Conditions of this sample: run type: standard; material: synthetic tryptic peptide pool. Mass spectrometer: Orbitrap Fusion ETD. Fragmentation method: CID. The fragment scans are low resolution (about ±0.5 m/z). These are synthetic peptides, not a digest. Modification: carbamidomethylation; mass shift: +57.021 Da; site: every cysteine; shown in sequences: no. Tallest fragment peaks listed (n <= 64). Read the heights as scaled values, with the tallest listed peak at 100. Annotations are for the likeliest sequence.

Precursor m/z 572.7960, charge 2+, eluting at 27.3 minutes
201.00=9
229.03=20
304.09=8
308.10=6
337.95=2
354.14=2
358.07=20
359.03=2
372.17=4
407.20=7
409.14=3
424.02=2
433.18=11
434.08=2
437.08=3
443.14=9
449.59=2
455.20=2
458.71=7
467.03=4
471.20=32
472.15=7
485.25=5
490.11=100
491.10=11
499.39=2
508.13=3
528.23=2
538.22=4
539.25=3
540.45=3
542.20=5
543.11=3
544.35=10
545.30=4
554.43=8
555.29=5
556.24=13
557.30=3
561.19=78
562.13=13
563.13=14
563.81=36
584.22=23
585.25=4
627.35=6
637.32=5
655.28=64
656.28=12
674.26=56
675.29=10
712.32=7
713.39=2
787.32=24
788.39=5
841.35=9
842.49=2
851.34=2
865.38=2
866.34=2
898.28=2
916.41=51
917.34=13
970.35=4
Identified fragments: y4 (490.11), y5 (561.19), b6 (655.28), y6 (674.26), y8 (916.41), precursor-H2O^2+ (563.81), b4 (471.20), y7 (787.32), b5 (584.22), b3 (358.07), b2 (229.03), a5 (556.24), y5 isotope (562.13), y8 isotope (917.34), y3 (433.18), y4 isotope (491.10), y6 isotope (675.29), a4 (443.14), b8 (841.35), a2 (201.00), y2 (304.09), b7 (712.32), y8^2+ (458.71), a6 (627.35), b6-H2O (637.32), y7 isotope (788.39), b5 isotope (585.25), b9 (970.35), b3 isotope (359.03), y3 isotope (434.08), b7 isotope (713.39), b8 isotope (842.49)
Proposed peptide: VEEILAGEER [very strong, 99%]
Modified residues: none
Formula: C48H81N13O19
Monoisotopic mass: 1143.5772 Da
Residues whose order the peaks leave open: V1-E2